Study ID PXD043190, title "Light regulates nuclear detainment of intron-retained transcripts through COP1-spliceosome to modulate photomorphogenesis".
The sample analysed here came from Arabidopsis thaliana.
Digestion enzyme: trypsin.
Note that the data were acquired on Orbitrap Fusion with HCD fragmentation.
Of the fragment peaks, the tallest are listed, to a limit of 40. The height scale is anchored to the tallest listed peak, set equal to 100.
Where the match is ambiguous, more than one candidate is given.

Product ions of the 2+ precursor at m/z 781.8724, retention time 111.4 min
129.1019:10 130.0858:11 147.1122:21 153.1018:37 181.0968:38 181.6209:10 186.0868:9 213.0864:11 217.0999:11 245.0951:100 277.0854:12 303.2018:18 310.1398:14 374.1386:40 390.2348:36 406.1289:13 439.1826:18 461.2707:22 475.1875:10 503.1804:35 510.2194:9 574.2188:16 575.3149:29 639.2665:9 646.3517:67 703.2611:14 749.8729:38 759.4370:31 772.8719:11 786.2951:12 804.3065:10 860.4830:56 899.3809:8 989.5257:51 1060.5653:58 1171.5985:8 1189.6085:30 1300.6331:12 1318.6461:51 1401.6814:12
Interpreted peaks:
129.1019,y1-H2O
130.0858,y1-NH3
147.1122,y1
181.0968,b2-CH4SO
186.0868,int AN
217.0999,a2
245.0951,b2
277.0854,int M[Oxidation]E
303.2018,y3
310.1398,b3-CH4SO
374.1386,b3
390.2348,y4
406.1289,int M[Oxidation]EE
439.1826,b4-CH4SO
461.2707,y5
475.1875,a4
503.1804,b4
510.2194,b5-CH4SO
574.2188,b5
575.3149,y6
639.2665,b6-CH4SO
646.3517,y7
703.2611,b6
749.8729,precursor-CH4SO++
759.4370,y8
772.8719,precursor-H2O++
786.2951,b7-H2O
804.3065,b7
860.4830,y9
899.3809,b8-H2O
989.5257,y10
1060.5653,y11
1171.5985,y12-H2O
1189.6085,y12
1300.6331,y13-H2O
1318.6461,y13
1401.6814,y14-CH4SO
Candidates, best first:
* PM[Oxidation]EEAETIANASGVK	very strong, 99%
Calculated monoisotopic mass: 1561.7294 Da
Precursor mass error: +0.5 ppm
Bonds covered: 12 of 14
Measured neutral mass: 1561.730 Da